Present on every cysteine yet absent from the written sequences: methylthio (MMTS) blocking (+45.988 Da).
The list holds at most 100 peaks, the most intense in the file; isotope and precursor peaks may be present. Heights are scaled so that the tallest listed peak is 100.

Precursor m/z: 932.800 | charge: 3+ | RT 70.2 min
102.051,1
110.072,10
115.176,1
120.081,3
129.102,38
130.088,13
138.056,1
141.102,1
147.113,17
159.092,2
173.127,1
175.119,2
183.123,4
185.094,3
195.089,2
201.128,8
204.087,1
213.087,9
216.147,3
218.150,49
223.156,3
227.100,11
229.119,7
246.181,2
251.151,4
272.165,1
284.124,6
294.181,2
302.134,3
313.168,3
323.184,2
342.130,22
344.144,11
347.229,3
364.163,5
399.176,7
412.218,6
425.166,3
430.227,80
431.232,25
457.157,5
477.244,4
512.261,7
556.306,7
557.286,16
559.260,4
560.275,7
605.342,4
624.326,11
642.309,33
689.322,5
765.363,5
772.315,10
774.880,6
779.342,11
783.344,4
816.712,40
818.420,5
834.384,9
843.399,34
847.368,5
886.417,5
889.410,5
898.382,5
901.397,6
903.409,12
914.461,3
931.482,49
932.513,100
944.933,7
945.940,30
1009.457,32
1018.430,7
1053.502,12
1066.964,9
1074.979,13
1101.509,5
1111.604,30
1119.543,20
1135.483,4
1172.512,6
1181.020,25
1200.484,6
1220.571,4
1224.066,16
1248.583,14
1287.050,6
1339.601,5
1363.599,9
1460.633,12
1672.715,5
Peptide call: RSEAEEAITNFN(deam)GHKPPGSSEPITVK (prob. 0.80)
Peak identities: {"129.102": "y1-H2O", "843.399": "b15++", "1111.604": "y11", "147.113": "y1", "1248.583": "b11", "130.088": "y1-NH3", "779.342": "b14++", "110.072": "immonium H", "1363.599": "b12", "834.384": "b15-H2O++", "556.306": "y11++", "1101.509": "b10", "886.417": "b8", "347.229": "y3", "216.147": "a2", "120.081": "immonium F", "246.181": "y2"}

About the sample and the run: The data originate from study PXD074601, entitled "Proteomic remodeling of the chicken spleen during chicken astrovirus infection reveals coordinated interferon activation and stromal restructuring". Organism: Gallus gallus. Experimental condition: strain: specific-pathogen-free White Leghorn; material: spleen; time: 4 days post-infection. Enzyme: trypsin. Data were collected on Q Exactive.